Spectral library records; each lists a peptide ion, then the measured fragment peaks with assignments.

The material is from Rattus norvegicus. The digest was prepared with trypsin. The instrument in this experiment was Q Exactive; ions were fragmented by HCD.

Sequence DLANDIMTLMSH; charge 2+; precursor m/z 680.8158
1132.516 -- 6 "y(10)"
1061.478 -- 7 "y(9)"
959.548 -- 3
947.438 -- 6 "y(8)"
846.464 -- 4
832.401 -- 7 "y(7)"
733.380 -- 3
719.320 -- 23 "y(6)"
701.312 -- 3 "y(6)-H2O"
670.324 -- 3
588.281 -- 13 "y(5)"
556.279 -- 3
529.225 -- 6 "b(5)"
512.199 -- 5 "b(5)-NH3"
487.232 -- 12 "y(4)"
414.199 -- 5 "b(4)"
382.173 -- 5
374.149 -- 20 "y(3)"
369.176 -- 7
354.176 -- 3
351.166 -- 3
346.178 -- 6 "IMT internal"
343.159 -- 7 "NDI internal"
328.169 -- 7 "IMT-H2O internal"
301.114 -- 18 "AND internal"
300.155 -- 8 "b(3)"
284.087 -- 3
283.102 -- 5
243.108 -- 28 "y(2)"
230.076 -- 5 "ND internal"
229.118 -- 50 "b(2)"
225.098 -- 9 "y(2)-H2O"
215.139 -- 4 "TL internal"
201.123 -- 100 "a(2)"
186.087 -- 5 "AN internal"
183.113 -- 5
159.091 -- 4
156.102 -- 3
156.077 -- 26 "y(1)"
141.102 -- 4
Confidence: secure, 99%